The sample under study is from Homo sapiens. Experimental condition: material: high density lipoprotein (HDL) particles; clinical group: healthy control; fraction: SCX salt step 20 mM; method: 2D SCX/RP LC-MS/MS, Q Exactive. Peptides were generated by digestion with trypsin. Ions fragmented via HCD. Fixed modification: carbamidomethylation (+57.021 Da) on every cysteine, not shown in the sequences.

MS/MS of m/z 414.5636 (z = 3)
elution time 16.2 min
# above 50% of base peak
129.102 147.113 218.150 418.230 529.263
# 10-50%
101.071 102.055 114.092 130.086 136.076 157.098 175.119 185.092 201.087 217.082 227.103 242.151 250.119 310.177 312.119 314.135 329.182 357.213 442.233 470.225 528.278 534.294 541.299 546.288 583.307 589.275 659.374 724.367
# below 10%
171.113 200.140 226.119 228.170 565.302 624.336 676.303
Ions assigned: y1+ = 147.113, y2+ = 218.150, y4+ = 418.230, y5+ = 546.288, y6+ = 659.374, b3+ = 357.213, b5+ = 583.307, y1-H2O+ = 129.102, y1-NH3+ = 130.086, y2-H2O+ = 200.140, y3-H2O+ = 329.182, y5-H2O+ = 528.278, y5-NH3+ = 529.263, b5-H2O+ = 565.302, a1+ = 114.092, int SP-CO = 157.098, int SP = 185.092, int AE = 201.087, int PE = 227.103, int LQ = 242.151, int SPE = 314.135, int KSPE = 442.233, Imm-Q = 101.071, Imm-E = 102.055
Possible identities:
1. [Acetyl]-VKSPELQAEAK	confident
Modified residues: acetylation on the N-terminus; Mass error: +2.1 ppm; Protein: Apolipoprotein A-II (APOA2, P02652); Residues: 52-62; Protein's organism: Homo sapiens; Precursor neutral mass: 1240.669 Da